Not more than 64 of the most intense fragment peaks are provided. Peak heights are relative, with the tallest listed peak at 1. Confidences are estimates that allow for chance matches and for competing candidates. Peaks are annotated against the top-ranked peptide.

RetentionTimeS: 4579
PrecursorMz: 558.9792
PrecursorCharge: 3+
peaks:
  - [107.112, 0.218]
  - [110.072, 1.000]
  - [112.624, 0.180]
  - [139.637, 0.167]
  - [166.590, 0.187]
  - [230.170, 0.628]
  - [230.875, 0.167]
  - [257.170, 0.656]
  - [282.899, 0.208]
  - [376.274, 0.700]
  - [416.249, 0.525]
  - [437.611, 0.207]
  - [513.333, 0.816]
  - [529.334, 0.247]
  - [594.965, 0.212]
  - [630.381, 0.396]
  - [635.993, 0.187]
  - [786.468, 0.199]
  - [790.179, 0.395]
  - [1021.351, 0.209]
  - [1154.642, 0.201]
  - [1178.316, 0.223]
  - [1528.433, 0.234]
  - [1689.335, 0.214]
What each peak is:
110.072	imm H
230.170	cleaved tag
257.170	y2²⁺
376.274	y1
416.249	b1
513.333	y2
529.334	b2
630.381	b3
786.468	b5
Best match: (+229.16)-WITVGNC(+45.99)LHK(+229.16)
Conf.: 99%
Lower-ranked matches: -
Formula: C70[13C]8H125N17[15N]2O17S2
Monoisotopic mass: 1673.9151 Da
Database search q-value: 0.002
Protein's organism: Oryctolagus cuniculus
Neutral mass: 1673.916 Da

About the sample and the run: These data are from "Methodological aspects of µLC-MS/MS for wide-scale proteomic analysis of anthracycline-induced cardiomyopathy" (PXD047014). The sample under study is from Oryctolagus cuniculus. The sample: strain: New Zealand White; material: left ventricular myocardium; tmt channels: daunorubicin-treated and saline control, 3 animals each. Digest: trypsin. Spectra were acquired by HCD fragmentation; the instrument was Q Exactive.